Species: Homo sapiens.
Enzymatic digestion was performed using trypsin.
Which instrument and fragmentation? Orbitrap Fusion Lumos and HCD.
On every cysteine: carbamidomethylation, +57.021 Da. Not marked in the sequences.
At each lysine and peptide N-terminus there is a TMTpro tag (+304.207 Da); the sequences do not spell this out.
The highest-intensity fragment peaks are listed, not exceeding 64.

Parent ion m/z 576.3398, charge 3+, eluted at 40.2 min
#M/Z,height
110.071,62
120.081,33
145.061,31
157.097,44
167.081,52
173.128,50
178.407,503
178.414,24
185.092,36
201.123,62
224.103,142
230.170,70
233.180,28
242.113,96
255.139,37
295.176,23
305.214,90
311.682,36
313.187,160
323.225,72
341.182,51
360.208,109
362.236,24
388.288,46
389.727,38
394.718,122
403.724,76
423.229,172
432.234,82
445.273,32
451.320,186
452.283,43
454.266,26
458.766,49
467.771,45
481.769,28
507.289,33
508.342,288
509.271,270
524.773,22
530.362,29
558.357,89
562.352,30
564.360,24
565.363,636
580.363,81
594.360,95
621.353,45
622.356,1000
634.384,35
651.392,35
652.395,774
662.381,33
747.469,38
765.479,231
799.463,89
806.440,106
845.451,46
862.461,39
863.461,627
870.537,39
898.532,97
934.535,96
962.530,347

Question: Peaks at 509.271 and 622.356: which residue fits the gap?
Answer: gap=113.085; residue=leucine or isoleucine (L/I); residue mass=113.084

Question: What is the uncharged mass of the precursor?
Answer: 1725.998 Da, i.e. (m/z − 1.00728) × 3.

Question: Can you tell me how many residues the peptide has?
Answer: Peptide length = 12 residues.

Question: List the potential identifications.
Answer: GM(+15.99)LPSGVLSGGK, very strong

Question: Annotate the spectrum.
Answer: 622.356 b(3); 652.395 y(4); 565.363 y(3); 863.461 b(6); 962.530 b(7); 508.342 y(2); 509.271 b(2); 765.479 y(5); 451.320 y(1); 224.103 int. PSG-H2O; 806.440 b(5); 898.532 b(7)-CH4SO; 934.535 a(7); 242.113 int. PSG; 594.360 a(3); 305.214 tag ion; 558.357 b(3)-CH4SO; 799.463 b(6)-CH4SO; 201.123 int. LS; 167.081 int. PS-H2O; 341.182 int. PSGV; 173.128 int. LS-CO; 845.451 b(6)-H2O; 157.097 int. GV; 452.283 y(7)-H2O 2+; 747.469 y(5)-H2O; 185.092 int. PS; 634.384 y(4)-H2O; 445.273 b(2)-CH4SO; 145.061 int. SG; 454.266 int. PSGVL; 362.236 b(1)

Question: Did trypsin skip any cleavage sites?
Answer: Missed sites: 0.

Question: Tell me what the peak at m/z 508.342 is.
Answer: At m/z 508.342 the ion is y(2), which denotes the last 2 residues (GK), charge 1+.

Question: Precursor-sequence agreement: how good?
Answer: That is an error of +1.8 ppm, since the calculated m/z is 576.3388.

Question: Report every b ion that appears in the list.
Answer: b1, b2, b3, b5, b6 and b7.